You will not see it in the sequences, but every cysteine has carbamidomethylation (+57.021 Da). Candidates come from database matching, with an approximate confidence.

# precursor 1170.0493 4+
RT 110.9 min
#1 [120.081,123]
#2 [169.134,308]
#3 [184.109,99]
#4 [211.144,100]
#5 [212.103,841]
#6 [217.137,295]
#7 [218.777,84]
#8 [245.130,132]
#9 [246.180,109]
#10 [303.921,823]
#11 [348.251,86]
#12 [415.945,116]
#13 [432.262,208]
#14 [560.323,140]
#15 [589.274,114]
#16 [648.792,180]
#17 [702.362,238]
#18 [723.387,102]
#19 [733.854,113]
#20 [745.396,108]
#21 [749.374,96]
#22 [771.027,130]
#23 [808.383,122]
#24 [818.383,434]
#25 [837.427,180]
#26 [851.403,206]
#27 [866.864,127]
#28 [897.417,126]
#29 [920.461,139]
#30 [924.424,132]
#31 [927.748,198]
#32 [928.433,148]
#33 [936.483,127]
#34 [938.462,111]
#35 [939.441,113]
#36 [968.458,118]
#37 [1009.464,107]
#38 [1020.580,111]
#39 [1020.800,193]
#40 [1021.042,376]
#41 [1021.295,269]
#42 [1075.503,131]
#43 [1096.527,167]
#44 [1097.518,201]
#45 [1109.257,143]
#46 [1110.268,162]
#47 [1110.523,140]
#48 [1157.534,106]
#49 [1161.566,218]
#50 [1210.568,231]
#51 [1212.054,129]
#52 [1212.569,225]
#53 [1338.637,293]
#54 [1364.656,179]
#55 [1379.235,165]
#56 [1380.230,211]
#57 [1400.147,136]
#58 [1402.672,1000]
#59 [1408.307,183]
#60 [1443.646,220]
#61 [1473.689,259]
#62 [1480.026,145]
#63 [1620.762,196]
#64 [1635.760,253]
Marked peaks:
Imm-F: 120.081
a2: 217.137
b2: 245.130
y2: 246.180
y3: 432.262
y4: 560.323
y5: 723.387
y13++: 818.383
y6: 837.427
y7: 936.483
y8: 1096.527
y18-NH3++: 1110.523
y9: 1210.568
b22-H2O++: 1212.054
b22-NH3++: 1212.569
y10: 1338.637
y23++: 1400.147
y13: 1635.760
Rank 1: LMPNPLSCGADFFGFSHPTIHNLIQSCPEAQNCVNYQWVK
Match confidence: 90%
Runners-up: -
Modified residues: only the fixed ones
Monoisotopic mass: 4676.1498 Da
Precursor error: +3.9 ppm
Backbone bonds with an ion: 12 of 39
Source protein: Transforming growth factor beta regulator 1 (Tbrg1, Q3UB74)
Residues: 277-316
Species: Mus musculus
Precursor neutral mass: 4676.168 Da

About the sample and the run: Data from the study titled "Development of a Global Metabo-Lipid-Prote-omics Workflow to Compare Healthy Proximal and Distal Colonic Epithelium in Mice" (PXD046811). Organism of origin: Mus musculus. Conditions of this sample: genotype: wild type; health: healthy. Digestion protease: trypsin. Spectra from Q Exactive HF-X, fragmentation method HCD.